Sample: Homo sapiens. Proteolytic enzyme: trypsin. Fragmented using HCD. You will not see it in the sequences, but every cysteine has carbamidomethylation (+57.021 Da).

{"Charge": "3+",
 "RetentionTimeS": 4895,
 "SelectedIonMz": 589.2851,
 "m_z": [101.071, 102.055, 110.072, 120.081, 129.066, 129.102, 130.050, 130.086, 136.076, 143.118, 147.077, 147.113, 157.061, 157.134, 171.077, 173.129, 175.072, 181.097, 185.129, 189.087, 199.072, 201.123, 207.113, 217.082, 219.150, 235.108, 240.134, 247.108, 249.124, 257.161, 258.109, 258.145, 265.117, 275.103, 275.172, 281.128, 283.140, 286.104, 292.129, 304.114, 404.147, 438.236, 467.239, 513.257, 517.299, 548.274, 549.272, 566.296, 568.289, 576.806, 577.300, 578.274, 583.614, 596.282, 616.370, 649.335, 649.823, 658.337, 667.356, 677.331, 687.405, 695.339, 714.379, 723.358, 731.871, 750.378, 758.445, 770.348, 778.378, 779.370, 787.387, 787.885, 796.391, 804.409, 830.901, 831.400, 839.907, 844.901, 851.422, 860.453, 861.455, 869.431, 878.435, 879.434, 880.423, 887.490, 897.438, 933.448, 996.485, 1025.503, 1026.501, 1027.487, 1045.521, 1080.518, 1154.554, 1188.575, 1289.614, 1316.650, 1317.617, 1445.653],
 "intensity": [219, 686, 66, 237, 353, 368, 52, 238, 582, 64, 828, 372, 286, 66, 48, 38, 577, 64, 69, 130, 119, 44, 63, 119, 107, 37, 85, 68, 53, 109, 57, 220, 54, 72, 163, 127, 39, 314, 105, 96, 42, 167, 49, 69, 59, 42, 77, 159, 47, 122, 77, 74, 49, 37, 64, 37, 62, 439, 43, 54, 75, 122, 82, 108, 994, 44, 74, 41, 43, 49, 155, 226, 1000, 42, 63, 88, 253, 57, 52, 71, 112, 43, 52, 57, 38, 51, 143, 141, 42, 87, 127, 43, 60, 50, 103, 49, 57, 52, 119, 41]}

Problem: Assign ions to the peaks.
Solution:
  101.07 immonium Q
  102.06 immonium E
  120.08 immonium F
  129.10 y(1)-H2O
  130.09 y(1)-NH3
  136.08 immonium Y
  147.08 a(2)
  147.11 y(1)
  157.06 b(2)-H2O
  173.13 int(VT-CO)
  175.07 b(2)
  189.09 int(SE-CO)
  199.07 int(SE-H2O)
  201.12 int(VT)
  217.08 int(SE)
  257.16 y(2)-H2O
  258.11 int(EQ)
  258.15 y(2)-NH3
  275.17 y(2)
  286.10 b(3)-H2O
  292.13 int(QY)
  304.11 b(3)
  438.24 y(3)
  467.24 int(FYR)
  549.27 y(4)-NH3
  566.30 y(4)
  568.29 y(9)-NH3++
  576.81 y(9)++
  583.61 precursor-NH3+++
  596.28 int(EFYR)
  649.34 y(10)-H2O++
  649.82 y(10)-NH3++
  658.34 y(10)++
  677.33 y(5)-H2O
  695.34 y(5)
  723.36 y(11)-NH3++
  731.87 y(11)++
  770.35 b(6)
  778.38 y(6)-H2O
  787.39 y(12)-H2O++
  787.89 y(12)-NH3++
  796.39 y(6)
  830.90 y(13)-H2O++
  831.40 y(13)-NH3++
  839.91 y(13)++
  897.44 y(7)

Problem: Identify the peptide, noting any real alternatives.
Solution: SSEFYRVTTEQYQK - secure

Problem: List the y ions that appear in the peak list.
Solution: y1, y2, y3, y4, y5, y6, y7, y9, y10, y11 and y13.

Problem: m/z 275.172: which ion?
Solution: For m/z 275.172, the assignment is y(2): the last 2 residues (QK), charge 1+.

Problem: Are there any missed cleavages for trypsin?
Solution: 1, on the C-terminal side of R6.